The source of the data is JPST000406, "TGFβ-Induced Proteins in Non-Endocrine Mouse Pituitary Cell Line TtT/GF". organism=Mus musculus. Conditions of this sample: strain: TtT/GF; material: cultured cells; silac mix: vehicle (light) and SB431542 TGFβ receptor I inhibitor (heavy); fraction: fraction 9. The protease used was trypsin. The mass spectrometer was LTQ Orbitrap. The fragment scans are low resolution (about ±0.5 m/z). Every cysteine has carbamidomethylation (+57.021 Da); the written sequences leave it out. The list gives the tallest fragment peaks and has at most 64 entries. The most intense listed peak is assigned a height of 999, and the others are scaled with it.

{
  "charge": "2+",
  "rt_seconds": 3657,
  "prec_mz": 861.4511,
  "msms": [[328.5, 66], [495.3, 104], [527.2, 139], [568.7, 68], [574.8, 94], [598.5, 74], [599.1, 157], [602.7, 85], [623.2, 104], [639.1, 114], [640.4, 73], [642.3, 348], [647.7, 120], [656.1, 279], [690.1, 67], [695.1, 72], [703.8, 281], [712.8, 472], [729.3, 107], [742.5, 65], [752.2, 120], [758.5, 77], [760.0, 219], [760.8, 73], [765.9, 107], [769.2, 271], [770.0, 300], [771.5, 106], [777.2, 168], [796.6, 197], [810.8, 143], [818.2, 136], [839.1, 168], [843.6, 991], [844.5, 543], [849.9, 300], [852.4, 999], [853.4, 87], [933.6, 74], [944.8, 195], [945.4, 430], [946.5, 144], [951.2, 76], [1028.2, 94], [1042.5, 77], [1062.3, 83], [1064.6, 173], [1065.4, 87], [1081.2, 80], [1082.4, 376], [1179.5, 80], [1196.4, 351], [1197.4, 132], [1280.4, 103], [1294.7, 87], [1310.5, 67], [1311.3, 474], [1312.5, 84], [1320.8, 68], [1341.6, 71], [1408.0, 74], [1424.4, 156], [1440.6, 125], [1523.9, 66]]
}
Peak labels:
mz,ion
495.3,y4
642.3,y5
945.4,y8
1082.4,y9
1196.4,y10
599.1,y10^2
1311.3,y11
656.1,y11^2
1424.4,y12
712.8,y12^2
769.2,y13^2
640.4,b6
777.2,b7
951.2,b9
1341.6,b12
1440.6,b13
1179.5,y10-NH3
703.8,y12-H2O^2
623.2,b6-NH3
1062.3,b10-H2O
771.5,b14^2 or y6
852.4,precursor-H2O^2
946.5,y8 M+1
1197.4,y10 M+1
Top candidate: LALLDNHSSEFNVTR(+6)
Chance of being right: 99%
Formula: C68[13C]6H118N22O25 | Calculated monoisotopic mass: 1720.8840 Da | Share of listed intensity explained: 50% | Protein: Lon protease homolog, mitochondrial (Lonp1, Q8CGK3) | Protein positions: 434-448 | Organism: Mus musculus | Residues the ladder does not order: L1-A2, T14-R15